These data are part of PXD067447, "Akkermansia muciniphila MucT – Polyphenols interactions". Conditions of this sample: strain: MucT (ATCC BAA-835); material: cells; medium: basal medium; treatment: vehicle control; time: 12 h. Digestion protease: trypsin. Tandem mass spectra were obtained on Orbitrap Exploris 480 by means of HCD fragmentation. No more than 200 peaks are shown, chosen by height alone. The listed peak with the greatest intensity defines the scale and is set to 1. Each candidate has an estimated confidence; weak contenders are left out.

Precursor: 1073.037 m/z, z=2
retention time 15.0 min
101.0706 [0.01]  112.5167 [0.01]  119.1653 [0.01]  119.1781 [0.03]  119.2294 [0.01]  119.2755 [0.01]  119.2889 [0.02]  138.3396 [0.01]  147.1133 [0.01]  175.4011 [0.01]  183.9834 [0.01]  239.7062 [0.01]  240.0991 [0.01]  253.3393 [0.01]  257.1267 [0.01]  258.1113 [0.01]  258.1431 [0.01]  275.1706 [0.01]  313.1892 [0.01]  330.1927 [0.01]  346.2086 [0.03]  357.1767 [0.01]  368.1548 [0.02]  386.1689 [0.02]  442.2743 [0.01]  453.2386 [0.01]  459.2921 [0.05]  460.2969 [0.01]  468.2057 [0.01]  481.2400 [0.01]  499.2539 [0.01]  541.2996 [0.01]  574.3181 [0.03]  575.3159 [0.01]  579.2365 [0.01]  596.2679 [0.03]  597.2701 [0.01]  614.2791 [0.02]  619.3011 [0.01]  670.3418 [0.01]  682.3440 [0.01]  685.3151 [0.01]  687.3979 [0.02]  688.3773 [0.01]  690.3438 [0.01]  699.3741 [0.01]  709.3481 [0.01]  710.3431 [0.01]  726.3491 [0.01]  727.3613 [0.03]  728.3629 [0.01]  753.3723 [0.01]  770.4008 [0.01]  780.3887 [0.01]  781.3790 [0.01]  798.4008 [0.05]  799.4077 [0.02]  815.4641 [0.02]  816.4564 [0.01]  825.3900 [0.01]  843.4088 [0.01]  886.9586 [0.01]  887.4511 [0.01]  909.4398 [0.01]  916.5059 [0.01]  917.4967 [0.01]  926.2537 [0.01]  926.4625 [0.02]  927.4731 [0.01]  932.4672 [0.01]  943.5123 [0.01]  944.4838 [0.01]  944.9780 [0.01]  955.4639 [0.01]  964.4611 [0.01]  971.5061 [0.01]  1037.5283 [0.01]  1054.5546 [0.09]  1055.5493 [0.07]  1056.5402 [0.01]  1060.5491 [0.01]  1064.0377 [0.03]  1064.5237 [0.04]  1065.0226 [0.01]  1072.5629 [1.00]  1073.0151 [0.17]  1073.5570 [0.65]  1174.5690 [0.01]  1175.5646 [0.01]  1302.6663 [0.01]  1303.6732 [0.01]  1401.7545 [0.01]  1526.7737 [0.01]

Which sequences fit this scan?
EKDELEVKNQELASANEAK [0.99]

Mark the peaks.
  101.0706 immonium Q
  147.1133 y(1)
  258.1431 b(2)
  386.1689 int ANEA
  619.3011 y(6)
  690.3438 y(7)
  798.4008 b(14)-18(2+)
  825.3900 b(7)-18
  843.4088 b(7)
  886.9586 y(16)(2+)
  932.4672 y(9)
  943.5123 a(8)
  944.4838 y(17)(2+)
  944.9780 y(17)(2+) iso1
  955.4639 b(17)-18(2+)
  964.4611 b(17)(2+)
  971.5061 b(8)
  1064.0377 p-18(2+)
  1064.5237 p-17(2+)
  1065.0226 p-17(2+) iso1
  1174.5690 y(11)
  1175.5646 y(11) iso1
  1302.6663 y(12)
  1303.6732 y(12) iso1
  1401.7545 y(13)
  1526.7737 b(13)

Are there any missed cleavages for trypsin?
2 altogether: after K2 and K8.

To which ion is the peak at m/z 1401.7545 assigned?
The peak at m/z 1401.7545 is assigned to y(13), which represents the last 13 residues (VKNQELASANEAK), charge 1+.

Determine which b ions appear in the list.
b2, b7, b8, b13 and b17.

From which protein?
Uncharacterized protein (Amuc_1229, B2URG9), residues 76 to 94.